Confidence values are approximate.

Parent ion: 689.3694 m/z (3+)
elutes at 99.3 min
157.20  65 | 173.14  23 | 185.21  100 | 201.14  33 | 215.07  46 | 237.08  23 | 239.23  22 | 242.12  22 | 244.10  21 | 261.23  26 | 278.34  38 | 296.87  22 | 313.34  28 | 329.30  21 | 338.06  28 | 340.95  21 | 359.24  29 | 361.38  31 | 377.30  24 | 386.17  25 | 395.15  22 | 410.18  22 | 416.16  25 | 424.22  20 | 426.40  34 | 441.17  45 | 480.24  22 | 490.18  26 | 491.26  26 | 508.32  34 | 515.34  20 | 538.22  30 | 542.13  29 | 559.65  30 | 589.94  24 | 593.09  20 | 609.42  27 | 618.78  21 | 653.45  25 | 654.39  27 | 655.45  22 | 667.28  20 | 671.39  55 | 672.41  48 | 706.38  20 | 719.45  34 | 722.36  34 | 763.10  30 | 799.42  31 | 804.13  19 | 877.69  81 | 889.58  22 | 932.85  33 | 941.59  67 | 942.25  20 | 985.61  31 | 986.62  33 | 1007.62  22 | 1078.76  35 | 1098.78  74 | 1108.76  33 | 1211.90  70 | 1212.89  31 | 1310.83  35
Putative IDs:
#1 LAEGGNTLVIIEHNLDVMK (prob. 0.99)
Mods: none; Theoretical neutral mass: 2065.0878 Da; Bond coverage: 9 of 18; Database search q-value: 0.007; Neutral mass: 2065.086 Da
What each peak is:
185.21 b(2)
1098.78 y(9)
1211.90 y(10)
941.59 y(17)++
157.20 a(2)
278.34 y(2)
1310.83 y(11)
719.45 y(6)
1212.89 y(10) iso1
985.61 y(8)
763.10 y(13)++
359.24 y(3)-H2O
261.23 y(2)-NH3
377.30 y(3)

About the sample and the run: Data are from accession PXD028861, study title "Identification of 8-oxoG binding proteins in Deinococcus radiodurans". The specimen is from Deinococcus radiodurans R1 = ATCC 13939 = DSM 20539. The peptides come from proteins digested with trypsin. Peptide fragmentation: HCD. Low-resolution MS/MS; allow 0.5 m/z on fragment masses.